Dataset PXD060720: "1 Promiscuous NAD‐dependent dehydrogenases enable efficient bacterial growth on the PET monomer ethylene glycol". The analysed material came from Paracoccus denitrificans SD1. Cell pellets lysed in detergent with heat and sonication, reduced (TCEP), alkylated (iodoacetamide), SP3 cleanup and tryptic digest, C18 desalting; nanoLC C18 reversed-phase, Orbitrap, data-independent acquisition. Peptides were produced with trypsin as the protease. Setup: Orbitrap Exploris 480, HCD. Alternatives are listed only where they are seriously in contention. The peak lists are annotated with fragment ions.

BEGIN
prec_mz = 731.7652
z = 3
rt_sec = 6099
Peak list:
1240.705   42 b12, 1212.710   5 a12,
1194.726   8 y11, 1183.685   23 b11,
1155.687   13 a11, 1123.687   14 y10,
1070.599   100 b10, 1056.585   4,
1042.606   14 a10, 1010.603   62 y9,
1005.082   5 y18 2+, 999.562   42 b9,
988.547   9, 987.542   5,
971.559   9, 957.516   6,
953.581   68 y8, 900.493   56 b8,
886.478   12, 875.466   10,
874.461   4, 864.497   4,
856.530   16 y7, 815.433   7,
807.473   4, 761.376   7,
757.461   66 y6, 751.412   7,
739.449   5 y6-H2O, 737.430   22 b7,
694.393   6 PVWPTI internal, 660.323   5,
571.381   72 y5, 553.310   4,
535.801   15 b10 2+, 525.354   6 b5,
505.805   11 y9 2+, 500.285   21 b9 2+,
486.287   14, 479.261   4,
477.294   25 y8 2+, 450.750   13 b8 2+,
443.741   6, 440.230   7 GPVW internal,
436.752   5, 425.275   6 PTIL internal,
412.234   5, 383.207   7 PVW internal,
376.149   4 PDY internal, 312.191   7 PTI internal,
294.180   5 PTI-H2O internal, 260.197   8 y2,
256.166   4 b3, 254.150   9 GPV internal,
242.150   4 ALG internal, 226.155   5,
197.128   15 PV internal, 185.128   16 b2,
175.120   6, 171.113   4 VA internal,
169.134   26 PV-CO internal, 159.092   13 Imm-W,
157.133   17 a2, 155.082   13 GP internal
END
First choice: ALALRPDYVALGPVWPTILK
Reliability: 99%
PTMs: none; Calculated monoisotopic mass: 2192.2721 Da; Bond coverage: 13 of 19; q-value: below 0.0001; Species: Paracoccus denitrificans; Observed mass: 2192.274 Da